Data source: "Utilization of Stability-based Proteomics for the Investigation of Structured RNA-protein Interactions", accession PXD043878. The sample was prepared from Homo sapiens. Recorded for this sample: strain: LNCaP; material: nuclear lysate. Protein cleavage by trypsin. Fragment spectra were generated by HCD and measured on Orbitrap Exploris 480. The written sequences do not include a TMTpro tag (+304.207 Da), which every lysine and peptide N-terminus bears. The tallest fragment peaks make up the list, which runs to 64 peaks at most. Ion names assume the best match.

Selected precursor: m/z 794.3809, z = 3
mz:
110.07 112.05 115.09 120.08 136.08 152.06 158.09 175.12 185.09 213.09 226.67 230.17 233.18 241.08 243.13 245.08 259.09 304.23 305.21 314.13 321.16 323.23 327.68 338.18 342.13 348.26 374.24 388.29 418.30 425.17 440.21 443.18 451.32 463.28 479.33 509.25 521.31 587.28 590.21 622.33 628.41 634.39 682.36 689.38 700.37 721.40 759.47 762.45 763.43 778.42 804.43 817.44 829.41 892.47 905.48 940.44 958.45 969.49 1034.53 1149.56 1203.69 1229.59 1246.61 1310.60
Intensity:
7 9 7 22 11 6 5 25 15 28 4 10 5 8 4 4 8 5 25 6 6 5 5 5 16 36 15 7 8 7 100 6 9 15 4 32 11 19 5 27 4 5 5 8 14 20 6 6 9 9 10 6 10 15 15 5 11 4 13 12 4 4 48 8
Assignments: 440.21 -> b1 | 1246.61 -> y11-CH4SO | 509.25 -> y4 | 213.09 -> internal PD | 622.33 -> y5 | 175.12 -> y1 | 305.21 -> tag ion | 120.08 -> immonium F | 721.40 -> y6 | 587.28 -> b2 | 342.13 -> internal PDE | 905.48 -> y8-CH4SO | 185.09 -> internal PD-CO | 700.37 -> b3 | 1034.53 -> y9-CH4SO | 1149.56 -> y10-CH4SO | 958.45 -> b5 | 136.08 -> immonium Y | 804.43 -> y7-CH4SO | 829.41 -> b4 | 241.08 -> internal EE-H2O | 259.09 -> internal EE | 1310.60 -> y11 | 321.16 -> y2-NH3 | 443.18 -> internal PDET | 338.18 -> y2 | 940.44 -> b5-H2O | 158.09 -> y1-NH3 | 590.21 -> internal PDETM[Oxidation] | 682.36 -> b3-H2O | 243.13 -> internal IE | 245.08 -> internal DE | 969.49 -> y8
ID: C[Dioxidation]FIEEIPDETM[Oxidation]VIGNYR
How sure: 90%
Calculated mass: 2380.1251 Da | Matched intensity: 68% | Cleavages seen: 12 of 16 | Measured neutral mass: 2380.121 Da | Order not fixed by the main ion series: P7-E9, T10-M11, G14-N15